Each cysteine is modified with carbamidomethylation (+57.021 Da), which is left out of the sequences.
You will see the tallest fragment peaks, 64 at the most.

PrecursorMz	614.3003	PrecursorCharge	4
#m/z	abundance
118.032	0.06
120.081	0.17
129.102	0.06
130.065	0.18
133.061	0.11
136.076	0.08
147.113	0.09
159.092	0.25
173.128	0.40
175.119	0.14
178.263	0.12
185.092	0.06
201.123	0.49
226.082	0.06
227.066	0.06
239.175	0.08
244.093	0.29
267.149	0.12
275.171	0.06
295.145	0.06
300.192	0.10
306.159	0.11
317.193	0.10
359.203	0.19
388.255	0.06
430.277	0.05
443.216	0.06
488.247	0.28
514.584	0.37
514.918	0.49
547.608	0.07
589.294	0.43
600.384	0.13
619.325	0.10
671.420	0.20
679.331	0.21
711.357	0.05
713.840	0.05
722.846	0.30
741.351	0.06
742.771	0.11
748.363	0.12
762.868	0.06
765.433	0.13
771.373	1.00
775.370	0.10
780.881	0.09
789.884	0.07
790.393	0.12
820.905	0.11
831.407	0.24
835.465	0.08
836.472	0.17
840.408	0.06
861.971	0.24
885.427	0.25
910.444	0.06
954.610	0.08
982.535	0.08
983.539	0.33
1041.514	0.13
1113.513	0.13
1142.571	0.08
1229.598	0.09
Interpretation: FFTEQVSHHPPISATWTESPR
Match confidence: 0.90
Other possibilities: n/a
Elemental formula: C112H160N30O33 | Theoretical neutral mass: 2453.1764 Da | Mass error: -1.8 ppm | Matched intensity: 24% | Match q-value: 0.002 | Taxon: Saccharomyces cerevisiae | Order not shown by the fragments: T3-H9, P10-A14, S19-P20
Assignments:
120.081 Imm-F
159.092 Imm-W
175.119 y1
267.149 a2
295.145 b2
359.203 y3
488.247 y4
589.294 y5
775.370 y6
780.881 b14-H2O²⁺
789.884 b14²⁺
790.393 b14²⁺+i
831.407 b15-H2O²⁺
840.408 b15²⁺
1113.513 b9

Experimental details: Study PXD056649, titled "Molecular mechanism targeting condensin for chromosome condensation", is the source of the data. The specimen is from Saccharomyces cerevisiae. Sample conditions: material: recombinant full-length Sgo1 with condensin holo-complex; treatment: BS3 crosslinking; extract: gel band, GluC then trypsin digest. Cleavage enzyme: trypsin. For these measurements the instrument was Orbitrap Fusion Lumos.